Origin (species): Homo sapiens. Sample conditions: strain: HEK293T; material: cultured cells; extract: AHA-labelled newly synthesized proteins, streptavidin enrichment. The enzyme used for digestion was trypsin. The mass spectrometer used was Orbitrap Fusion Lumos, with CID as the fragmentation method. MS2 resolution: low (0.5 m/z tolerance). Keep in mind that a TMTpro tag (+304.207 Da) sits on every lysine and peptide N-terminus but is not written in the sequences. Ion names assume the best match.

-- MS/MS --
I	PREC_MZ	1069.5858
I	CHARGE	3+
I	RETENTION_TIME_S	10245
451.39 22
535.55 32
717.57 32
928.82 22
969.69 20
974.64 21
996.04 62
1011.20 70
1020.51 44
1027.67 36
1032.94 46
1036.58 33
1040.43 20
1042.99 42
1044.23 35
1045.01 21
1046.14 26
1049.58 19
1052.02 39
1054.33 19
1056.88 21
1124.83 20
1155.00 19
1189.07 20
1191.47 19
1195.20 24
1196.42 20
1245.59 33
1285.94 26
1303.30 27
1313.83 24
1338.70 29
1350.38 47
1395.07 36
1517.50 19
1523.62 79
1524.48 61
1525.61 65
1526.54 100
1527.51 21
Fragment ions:
451.39 y(1)
535.55 y(4)^2
1313.83 y(6)
928.82 y(10)^2
1124.83 y(13)^2
1189.07 y(14)^2
1245.59 y(15)^2
1303.30 y(16)^2
1338.70 y(17)^2
1395.07 y(18)^2
717.57 b(4)
1285.94 b(16)^2
1350.38 b(17)^2
Rank 1: ILADLEDYLN[Deamidated]ELWEDKEGK
Estimated confidence: 65%
Precursor neutral mass: 3205.736 Da